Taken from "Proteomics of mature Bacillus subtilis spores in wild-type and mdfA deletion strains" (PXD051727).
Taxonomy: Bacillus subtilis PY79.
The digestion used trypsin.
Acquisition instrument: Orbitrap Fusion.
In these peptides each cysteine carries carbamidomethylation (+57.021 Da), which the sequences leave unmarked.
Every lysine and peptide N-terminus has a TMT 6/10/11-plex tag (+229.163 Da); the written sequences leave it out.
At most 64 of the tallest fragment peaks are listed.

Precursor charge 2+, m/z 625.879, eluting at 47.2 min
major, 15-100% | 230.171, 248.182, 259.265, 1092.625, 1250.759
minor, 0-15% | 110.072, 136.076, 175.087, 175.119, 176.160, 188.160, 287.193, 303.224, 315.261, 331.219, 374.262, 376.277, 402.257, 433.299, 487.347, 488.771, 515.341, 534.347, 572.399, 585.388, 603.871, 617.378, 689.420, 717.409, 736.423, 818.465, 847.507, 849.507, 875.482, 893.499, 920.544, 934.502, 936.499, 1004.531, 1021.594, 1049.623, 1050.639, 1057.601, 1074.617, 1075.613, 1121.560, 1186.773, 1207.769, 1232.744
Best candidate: TALQTMK
Reliability: 90%
PTMs: only the fixed ones; Chemical formula: C49[13C]8H101N11[15N]2O15S; Theoretical neutral mass: 1249.7470 Da; Explained intensity: 36%; Bond coverage: 4 of 6; Protein's organism: Bacillus subtilis; Stretches of unproven order: Q4-M6
Ions assigned: 230.17 [whole tag], 303.22 [a1], 331.22 [b1], 374.26 [a2], 376.28 [y1], 402.26 [b2], 487.35 [a3], 515.34 [b3], 736.42 [y4], 849.51 [y5], 875.48 [b6], 920.54 [y6], 1250.76 [precursor]